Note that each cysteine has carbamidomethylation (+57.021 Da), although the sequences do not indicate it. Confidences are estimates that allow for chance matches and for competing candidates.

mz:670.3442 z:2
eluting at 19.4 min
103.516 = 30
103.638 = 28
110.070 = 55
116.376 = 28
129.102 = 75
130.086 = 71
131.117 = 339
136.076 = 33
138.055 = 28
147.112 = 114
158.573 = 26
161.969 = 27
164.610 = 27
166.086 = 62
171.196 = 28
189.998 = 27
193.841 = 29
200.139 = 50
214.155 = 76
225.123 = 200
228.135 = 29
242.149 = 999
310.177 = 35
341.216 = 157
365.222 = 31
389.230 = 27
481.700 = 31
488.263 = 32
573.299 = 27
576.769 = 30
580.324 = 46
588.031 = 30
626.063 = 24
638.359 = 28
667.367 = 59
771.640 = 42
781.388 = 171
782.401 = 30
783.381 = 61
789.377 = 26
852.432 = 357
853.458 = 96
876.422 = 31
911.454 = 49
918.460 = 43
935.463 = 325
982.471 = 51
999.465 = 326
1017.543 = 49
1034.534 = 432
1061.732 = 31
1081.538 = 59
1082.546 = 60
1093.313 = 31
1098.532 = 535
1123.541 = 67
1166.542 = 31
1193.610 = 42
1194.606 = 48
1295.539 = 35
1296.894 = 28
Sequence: LQVM[+15.9949]ANSRNYK
Confidence: 99%
Modifications: oxidation on M4 | Elemental formula: C56H94N18O18S | Mass error: +1.8 ppm | Bond coverage: 7 of 10 | Protein's organism: Homo sapiens
Matched peaks:
103.516 = 30 none
103.638 = 28 none
110.070 = 55 none
116.376 = 28 none
129.102 = 75 y1-H2O
130.086 = 71 y1-NH3
131.117 = 339 none
136.076 = 33 imm Y
138.055 = 28 none
147.112 = 114 y1
158.573 = 26 none
161.969 = 27 none
164.610 = 27 none
166.086 = 62 none
171.196 = 28 none
189.998 = 27 none
193.841 = 29 none
200.139 = 50 internal QV-CO
214.155 = 76 a2
225.123 = 200 b2-NH3
228.135 = 29 internal QV
242.149 = 999 b2
310.177 = 35 y2
341.216 = 157 b3
365.222 = 31 none
389.230 = 27 none
481.700 = 31 none
488.263 = 32 b4
573.299 = 27 none
576.769 = 30 none
580.324 = 46 y4
588.031 = 30 none
626.063 = 24 none
638.359 = 28 none
667.367 = 59 none
771.640 = 42 none
781.388 = 171 y6
782.401 = 30 none
783.381 = 61 none
789.377 = 26 none
852.432 = 357 y7
853.458 = 96 none
876.422 = 31 none
911.454 = 49 none
918.460 = 43 none
935.463 = 325 y8-CH4SO
982.471 = 51 none
999.465 = 326 y8
1017.543 = 49 none
1034.534 = 432 y9-CH4SO
1061.732 = 31 none
1081.538 = 59 none
1082.546 = 60 none
1093.313 = 31 none
1098.532 = 535 y9
1123.541 = 67 none
1166.542 = 31 none
1193.610 = 42 none
1194.606 = 48 none
1295.539 = 35 none
1296.894 = 28 none

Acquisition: Organism: Homo sapiens. The proteins underwent trypsin digestion. Acquired with HCD fragmentation.